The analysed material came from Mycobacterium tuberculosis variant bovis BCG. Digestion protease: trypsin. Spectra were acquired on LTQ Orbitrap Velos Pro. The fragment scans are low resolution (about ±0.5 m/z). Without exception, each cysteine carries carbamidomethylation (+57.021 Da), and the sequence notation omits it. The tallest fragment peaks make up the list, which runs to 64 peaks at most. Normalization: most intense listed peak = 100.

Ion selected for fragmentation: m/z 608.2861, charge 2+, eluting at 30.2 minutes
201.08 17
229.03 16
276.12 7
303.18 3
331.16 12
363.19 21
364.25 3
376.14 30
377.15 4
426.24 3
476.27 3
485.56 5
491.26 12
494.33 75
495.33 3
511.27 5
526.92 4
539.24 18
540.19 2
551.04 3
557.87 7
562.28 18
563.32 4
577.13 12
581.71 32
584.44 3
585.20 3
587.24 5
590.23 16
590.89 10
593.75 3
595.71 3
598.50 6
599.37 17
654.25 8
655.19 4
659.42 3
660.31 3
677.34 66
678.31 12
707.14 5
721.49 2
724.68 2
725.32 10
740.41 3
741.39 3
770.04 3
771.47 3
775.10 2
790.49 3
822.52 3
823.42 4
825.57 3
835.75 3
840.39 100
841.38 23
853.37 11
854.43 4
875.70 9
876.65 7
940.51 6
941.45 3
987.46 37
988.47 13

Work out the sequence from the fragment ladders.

The precursor at m/z 608.2861, charge 2+, has a neutral mass of 1214.558 Da.

y series read C-terminus first; origin at water plus a proton (19.018):
y2 276.12: +257.10 = a gap that could be A + W, or C(+57.02) + P, or E + K/Q, or R + T
y3 363.19: +87.07 = S
y4 491.26: +128.07 = K/Q
y5 562.28: +71.02 = A
y6 677.34: +115.06 = D
y7 840.39: +163.05 = Y
y8 987.46: +147.07 = F
Gap from the last y ion to MH+: 228.10 = a gap that could be D + L/I, or E + V, or M + P, or N + N

b series, read from the N-terminus, beginning at a proton (1.007):
b2 229.03: +228.02 = a gap that could be D + L/I, or E + V, or M + P, or N + N
b3 376.14: +147.11 = F
b4 539.24: +163.10 = Y
b5 654.25: +115.01 = D
b6 725.32: +71.07 = A
b7 853.37: +128.05 = K/Q
b8 940.51: +87.14 = S
The last b ion falls 257.04 short of MH+ minus water, which corresponds to a gap that could be A + W, or C(+57.02) + P, or E + K/Q, or R + T

Together the steps give [228.02]FYDA(K/Q)S[257.10], with each open stretch written as its mass.

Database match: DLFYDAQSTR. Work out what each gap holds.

228.02 Da is DL, whose residues add up to 228.111.
257.10 Da is TR, whose residues add up to 257.149.
The whole peptide comes to 1214.557 Da, against 1214.558 measured.

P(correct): 99%
Annotation:
a2	201.08
b2	229.03
y2	276.12
y3	363.19
y3 iso1	364.25
b3	376.14
b3 iso1	377.15
y4	491.26
y8++	494.33
a4	511.27
b4	539.24
b4 iso1	540.19
y5	562.28
y5 iso1	563.32
prec-H2O++	599.37
b5	654.25
b5 iso1	655.19
y6	677.34
y6 iso1	678.31
b6	725.32
y7-NH3	823.42
y7	840.39
y7 iso1	841.38
b7	853.37
b7 iso1	854.43
b8	940.51
b8 iso1	941.45
y8	987.46
y8 iso1	988.47